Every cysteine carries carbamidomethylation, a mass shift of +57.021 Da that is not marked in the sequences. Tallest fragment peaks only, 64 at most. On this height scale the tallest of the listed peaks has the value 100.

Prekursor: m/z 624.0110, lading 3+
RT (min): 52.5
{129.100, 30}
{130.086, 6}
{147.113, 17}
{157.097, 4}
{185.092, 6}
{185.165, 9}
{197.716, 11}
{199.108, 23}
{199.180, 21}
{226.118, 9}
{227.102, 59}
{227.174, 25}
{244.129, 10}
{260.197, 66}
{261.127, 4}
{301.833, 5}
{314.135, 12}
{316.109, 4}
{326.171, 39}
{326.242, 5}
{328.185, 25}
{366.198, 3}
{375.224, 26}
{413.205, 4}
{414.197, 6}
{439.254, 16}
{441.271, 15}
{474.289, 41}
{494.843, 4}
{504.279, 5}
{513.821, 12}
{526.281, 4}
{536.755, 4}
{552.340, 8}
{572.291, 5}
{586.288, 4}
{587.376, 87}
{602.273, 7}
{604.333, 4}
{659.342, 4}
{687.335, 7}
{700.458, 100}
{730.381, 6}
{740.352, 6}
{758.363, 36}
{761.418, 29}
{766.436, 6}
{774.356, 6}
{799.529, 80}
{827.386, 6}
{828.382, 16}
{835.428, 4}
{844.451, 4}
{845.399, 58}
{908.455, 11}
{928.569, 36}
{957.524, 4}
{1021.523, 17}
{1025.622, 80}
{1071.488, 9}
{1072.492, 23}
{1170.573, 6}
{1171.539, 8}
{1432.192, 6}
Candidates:
- DKKDEAASPEVIIVDLK | secure, 99%
Molecular formula: C82H140N20O29; Precursor mass error: +0.9 ppm; Share of listed intensity explained: 77%; Protein's organism: Sordaria macrospora; Order not fixed by the main ion series: D1-K2, K3-A6
Labelled peaks: 130.086 y1-NH3, 147.113 y1, 157.097 int SP-CO, 185.092 int SP, 199.180 int II-CO, 226.118 b2-H2O, 227.102 b2-NH3, 227.174 int II, 244.129 b2, 260.197 y2, 314.135 int SPE, 326.171 int PEV, 326.242 int VII, 328.185 int IVD, 375.224 y3, 413.205 int SPEV, 414.197 b8-H2O^2, 439.254 int PEVI, 441.271 int IIVD, 474.289 y4, 552.340 int PEVII, 587.376 y5, 687.335 b6, 700.458 y6, 740.352 b7-H2O, 758.363 b7, 799.529 y7, 827.386 b8-H2O, 845.399 b8, 928.569 y8, 1025.622 y9, 1071.488 b10, 1170.573 b11

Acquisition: Material from Sordaria macrospora was analysed. The sample: strain: R19027 (wild type); genotype: wild type; genome: PRJNA391581; material: mycelium; time: 7 days; medium: BMM liquid medium; method: trypsin digestion, pH 8. Proteins were digested with trypsin.